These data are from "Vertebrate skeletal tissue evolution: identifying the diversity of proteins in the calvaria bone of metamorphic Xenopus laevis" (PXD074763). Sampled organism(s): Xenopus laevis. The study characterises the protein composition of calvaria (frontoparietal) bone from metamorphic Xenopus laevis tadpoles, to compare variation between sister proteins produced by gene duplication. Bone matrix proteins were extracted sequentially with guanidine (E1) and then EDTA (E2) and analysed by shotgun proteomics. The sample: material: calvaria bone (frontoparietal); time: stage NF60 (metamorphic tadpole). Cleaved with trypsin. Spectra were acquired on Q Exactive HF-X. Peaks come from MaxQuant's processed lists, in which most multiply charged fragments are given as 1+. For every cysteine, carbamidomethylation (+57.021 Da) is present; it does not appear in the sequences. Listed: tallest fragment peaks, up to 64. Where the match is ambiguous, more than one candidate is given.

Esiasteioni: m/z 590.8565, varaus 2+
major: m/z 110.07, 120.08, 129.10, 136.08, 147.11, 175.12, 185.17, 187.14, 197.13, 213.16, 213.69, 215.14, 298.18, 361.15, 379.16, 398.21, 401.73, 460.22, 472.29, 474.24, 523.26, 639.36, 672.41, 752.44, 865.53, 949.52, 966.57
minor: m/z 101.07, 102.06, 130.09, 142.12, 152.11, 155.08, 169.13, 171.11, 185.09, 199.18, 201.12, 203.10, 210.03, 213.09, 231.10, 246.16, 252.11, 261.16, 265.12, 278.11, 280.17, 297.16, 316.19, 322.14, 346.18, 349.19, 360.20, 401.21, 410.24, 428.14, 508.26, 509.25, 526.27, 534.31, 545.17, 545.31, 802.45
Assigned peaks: 147.11 = y1, 261.16 = y2, 398.21 = y3, 526.27 = y4, 639.36 = y5, 752.44 = y6, 865.53 = y7, 966.57 = y8, 534.31 = y9²⁺, 215.14 = b2, 316.19 = b3, 129.10 = y1-H2O, 130.09 = y1-NH3, 508.26 = y4-H2O, 509.25 = y4-NH3, 197.13 = b2-H2O, 298.18 = b3-H2O, 187.14 = a2, 101.07 = imm Q, 110.07 = imm H
Peptide candidates:
#1 LTTLLLQHNK, probability 0.99
Mods: none | Elemental formula: C53H93N15O15 | Calculated monoisotopic mass: 1179.6976 Da | Mass error: +0.8 ppm | Bond coverage: 9 of 9 | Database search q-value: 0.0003 | Order not fixed by the main ion series: none